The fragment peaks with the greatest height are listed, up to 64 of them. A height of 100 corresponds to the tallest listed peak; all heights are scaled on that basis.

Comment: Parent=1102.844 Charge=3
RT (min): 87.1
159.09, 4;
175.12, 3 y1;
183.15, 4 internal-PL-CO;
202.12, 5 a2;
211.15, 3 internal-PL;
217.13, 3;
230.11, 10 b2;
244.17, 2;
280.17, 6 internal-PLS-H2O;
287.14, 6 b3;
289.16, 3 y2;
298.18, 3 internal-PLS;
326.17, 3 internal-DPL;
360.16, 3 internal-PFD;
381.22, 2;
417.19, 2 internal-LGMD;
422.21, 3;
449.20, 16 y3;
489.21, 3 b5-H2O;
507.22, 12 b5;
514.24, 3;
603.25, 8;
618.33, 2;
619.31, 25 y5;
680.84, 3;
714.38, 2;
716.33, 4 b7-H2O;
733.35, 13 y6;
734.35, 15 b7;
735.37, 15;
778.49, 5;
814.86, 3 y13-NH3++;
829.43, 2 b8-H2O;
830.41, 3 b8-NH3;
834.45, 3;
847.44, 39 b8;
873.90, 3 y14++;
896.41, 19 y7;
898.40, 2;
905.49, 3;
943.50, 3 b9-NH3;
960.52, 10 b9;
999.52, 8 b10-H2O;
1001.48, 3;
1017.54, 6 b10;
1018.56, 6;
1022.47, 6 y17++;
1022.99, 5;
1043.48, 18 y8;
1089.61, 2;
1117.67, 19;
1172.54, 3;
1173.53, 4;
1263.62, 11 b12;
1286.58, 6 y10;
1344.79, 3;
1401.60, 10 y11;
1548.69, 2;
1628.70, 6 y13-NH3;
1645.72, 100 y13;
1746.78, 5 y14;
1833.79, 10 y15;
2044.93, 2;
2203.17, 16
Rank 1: [Carbamidomethyl]-TAGYGINILGMDPLSTPFDNEFYNGLC[Carbamidomethyl]NR (confidence 0.65)
Precursor neutral mass: 3305.510 Da

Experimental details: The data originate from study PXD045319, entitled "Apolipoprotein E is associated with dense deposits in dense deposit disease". Sample organism: Homo sapiens. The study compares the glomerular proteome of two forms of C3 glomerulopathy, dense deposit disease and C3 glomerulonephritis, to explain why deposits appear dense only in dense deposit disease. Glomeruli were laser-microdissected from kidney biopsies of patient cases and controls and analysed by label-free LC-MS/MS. Experimental condition: material: laser-microdissected glomeruli (FFPE kidney biopsy); clinical group: C3 glomerulonephritis. Enzymatic digestion was performed using trypsin.